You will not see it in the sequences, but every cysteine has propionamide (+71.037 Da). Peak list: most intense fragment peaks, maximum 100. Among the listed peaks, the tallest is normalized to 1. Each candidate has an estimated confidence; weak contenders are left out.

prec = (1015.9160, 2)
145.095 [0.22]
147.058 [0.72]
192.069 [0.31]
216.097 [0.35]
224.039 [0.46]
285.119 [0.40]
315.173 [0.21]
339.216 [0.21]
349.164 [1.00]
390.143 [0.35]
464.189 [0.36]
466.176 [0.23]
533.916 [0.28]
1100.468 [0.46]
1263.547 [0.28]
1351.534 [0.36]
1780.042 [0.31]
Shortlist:
1. TNCYQSYSTM[Oxidation]SITDCR - 90%
Modified residues: oxidation on M10
Calculated mass: 2029.8180 Da
Share of listed intensity explained: 42%
Cleavages seen: 5 of 15
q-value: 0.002
From protein: Ribonuclease pancreatic (RNASE1, P61823)
Position in protein: 96-111
Taxon: Bos taurus
Observed mass: 2029.817 Da
Labelled peaks: 216.097 = b2, 349.164 = y2, 390.143 = b3, 464.189 = y3, 466.176 = CYQ internal, 1100.468 = y9

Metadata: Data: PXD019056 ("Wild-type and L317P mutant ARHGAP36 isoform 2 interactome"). Taxonomy: Mus musculus. Proteolysis was carried out with trypsin.